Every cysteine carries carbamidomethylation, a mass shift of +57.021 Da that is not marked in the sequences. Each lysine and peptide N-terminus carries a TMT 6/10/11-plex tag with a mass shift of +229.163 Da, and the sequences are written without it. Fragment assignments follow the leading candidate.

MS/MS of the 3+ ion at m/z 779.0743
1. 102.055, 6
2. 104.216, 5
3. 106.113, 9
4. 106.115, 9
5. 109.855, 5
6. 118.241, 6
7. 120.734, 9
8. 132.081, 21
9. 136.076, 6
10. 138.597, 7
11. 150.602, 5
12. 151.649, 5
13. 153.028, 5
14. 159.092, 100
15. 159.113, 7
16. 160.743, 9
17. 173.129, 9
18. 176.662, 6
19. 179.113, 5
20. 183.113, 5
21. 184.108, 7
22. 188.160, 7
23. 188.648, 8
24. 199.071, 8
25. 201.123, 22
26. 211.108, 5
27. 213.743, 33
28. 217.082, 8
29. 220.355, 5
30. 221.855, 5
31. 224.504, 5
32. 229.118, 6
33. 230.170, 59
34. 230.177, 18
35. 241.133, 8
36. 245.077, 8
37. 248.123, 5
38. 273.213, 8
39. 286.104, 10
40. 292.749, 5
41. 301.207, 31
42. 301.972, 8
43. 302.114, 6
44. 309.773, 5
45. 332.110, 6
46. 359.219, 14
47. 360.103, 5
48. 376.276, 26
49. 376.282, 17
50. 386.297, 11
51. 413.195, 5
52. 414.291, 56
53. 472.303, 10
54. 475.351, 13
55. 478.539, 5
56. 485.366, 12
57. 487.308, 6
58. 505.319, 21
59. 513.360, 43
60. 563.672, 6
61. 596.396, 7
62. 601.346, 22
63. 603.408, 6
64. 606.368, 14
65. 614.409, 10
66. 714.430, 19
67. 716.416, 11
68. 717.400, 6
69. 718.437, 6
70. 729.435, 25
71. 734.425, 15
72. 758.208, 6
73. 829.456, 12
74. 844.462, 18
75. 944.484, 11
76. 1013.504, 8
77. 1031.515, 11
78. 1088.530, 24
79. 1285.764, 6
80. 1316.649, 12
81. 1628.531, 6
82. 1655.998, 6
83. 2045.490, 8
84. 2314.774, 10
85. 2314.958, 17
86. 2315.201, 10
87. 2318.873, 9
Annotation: y(1)+ 376.276 | y(2)+ 505.319 | y(3)+ 606.368 | y(4)+ 734.425 | b(1)+ 301.207 | b(2)+ 414.291 | b(3)+ 513.360 | b(4)+ 614.409 | b(5)+ 729.435 | b(6)+ 844.462 | b(8)+ 1088.530 | b(10)+ 1316.649 | y(2)-H2O+ 487.308 | y(4)-H2O+ 716.416 | y(4)-NH3+ 717.400 | b(4)-H2O+ 596.396 | a(1)+ 273.213 | a(2)+ 386.297 | a(3)+ 485.366 | internal VT-CO 173.129 | internal VT-H2O 183.113 | internal TD-H2O 199.071 | internal VT 201.123 | internal TD 217.082 | internal DI 229.118 | internal DE 245.077 | internal DW 302.114 | internal TDD 332.110 | internal DDE 360.103 | E immonium 102.055 | W immonium 159.092 | whole tag 230.170
Ranking:
  ALVTDDEDIDWVQTEK	0.99
Theoretical neutral mass: 2334.1997 Da
Error: +0.6 ppm
Cleavages seen: 12 of 15
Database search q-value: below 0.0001
Source protein: Atypical protein kinase C (aPKC, A1Z9X0)
Taxon: Drosophila melanogaster
Measured neutral mass: 2334.201 Da
Residues the ladder does not order: E7-D8, I9-D10, W11-V12

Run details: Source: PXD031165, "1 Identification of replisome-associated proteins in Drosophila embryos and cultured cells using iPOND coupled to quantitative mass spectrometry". Biological source: Drosophila melanogaster. Recorded for this sample: material: whole embryos; time: 3-5 h after egg laying (post-MZT); extract: iPOND streptavidin pull-down of EdU-labelled nascent chromatin; multiplexed conditions: EdU pulse and thymidine chase replicates. The peptides come from proteins digested with trypsin. Fragmentation used: HCD.